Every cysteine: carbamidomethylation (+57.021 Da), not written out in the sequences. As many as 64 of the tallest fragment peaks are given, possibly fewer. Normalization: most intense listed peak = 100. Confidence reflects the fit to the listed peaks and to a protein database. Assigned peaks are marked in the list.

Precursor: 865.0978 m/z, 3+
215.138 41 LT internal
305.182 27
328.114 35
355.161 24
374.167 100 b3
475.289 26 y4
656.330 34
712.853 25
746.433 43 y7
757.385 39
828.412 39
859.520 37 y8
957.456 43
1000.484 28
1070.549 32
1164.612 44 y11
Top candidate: [Gln->pyro-Glu]-QVYLTSPDDWLQSSMISLATQVK 0.60

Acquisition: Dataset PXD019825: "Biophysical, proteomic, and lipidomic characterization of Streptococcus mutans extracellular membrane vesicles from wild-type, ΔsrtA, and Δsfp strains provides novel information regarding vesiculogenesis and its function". The sample was taken from Streptococcus mutans serotype C. Conditions of this sample: material: cytoplasmic membrane; medium: Terleckyj defined medium; genotype: srtA deletion. Digestion was done with trypsin. Data were collected on Q Exactive HF.